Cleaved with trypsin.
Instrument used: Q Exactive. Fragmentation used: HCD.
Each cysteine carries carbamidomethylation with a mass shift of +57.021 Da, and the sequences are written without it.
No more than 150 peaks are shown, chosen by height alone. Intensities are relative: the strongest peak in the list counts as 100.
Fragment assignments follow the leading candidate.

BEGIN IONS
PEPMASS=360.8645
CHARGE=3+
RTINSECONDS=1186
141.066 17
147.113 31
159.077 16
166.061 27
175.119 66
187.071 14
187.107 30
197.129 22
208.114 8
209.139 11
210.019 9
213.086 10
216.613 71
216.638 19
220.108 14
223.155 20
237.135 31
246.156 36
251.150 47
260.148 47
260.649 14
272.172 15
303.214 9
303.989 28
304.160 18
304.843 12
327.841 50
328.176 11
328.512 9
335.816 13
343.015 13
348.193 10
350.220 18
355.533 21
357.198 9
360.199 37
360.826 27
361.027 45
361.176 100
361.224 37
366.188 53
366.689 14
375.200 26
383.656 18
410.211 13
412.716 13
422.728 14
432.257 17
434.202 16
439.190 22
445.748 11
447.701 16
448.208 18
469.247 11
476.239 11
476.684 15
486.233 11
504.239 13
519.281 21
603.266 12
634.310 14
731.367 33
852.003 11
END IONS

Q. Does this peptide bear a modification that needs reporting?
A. The answer is no.

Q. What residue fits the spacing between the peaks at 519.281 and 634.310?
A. Taking the difference yields 115.029, in agreement with aspartate (D), residue mass 115.027.

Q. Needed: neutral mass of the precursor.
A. Neutral mass: 1079.572 Da; formula: (m/z − 1.00728) × 3.

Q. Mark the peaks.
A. 147.11 y1+ +K; 303.21 y2+ +R; 432.26 y3+ +E; 519.28 y4+ +S; 260.15 y4++; 634.31 y5+ +D; 731.37 y6+ +P; 366.19 y6++; 422.73 y7++ +L; 327.84 y8+++ +H; 237.14 b2+ +VH; 350.22 b3+ +L; 208.11 y3-NH3++; 209.14 a2+; 260.65 y4++ M+1; 328.18 y8+++ M+1; 328.51 y8+++ M+2; 366.69 y6++ M+1

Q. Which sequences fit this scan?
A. VHLPDSERK
Probability correct: 99%